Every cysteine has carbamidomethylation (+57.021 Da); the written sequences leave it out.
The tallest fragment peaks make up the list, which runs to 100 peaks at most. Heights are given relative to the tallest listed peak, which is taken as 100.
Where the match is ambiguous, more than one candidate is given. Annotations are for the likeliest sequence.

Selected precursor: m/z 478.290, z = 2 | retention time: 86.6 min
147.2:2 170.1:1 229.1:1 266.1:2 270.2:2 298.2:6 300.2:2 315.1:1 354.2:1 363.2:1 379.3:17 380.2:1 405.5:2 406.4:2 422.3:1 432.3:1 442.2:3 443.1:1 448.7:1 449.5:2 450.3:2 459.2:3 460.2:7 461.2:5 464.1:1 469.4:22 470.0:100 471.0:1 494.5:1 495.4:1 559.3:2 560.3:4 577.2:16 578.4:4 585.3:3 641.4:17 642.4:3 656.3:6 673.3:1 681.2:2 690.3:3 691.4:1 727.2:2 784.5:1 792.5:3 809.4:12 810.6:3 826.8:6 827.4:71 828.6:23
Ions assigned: y1 (147.2), y6 (690.3), y7 (827.4), b7 (809.4), b7-17 (792.5), precursor-18(2+) (469.4), y6+i (691.4), b7+i (810.6), y7+i (828.6)
Peptide matches:
1. KHVVPTFK	very low, 35%
2. KFRYLTK	very low, 5%
3. other	low, 60%
Observed mass: 954.565 Da

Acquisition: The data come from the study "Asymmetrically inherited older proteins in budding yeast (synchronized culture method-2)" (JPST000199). The specimen is from Saccharomyces cerevisiae. Sample details: run type: fraction series; material: mother cells; time: one synchronized cell cycle from virgin G1 cells; fraction: 22. The sample was digested using trypsin. The mass spectrometer used for acquisition was LTQ Orbitrap. Low-resolution MS/MS; allow 0.5 m/z on fragment masses.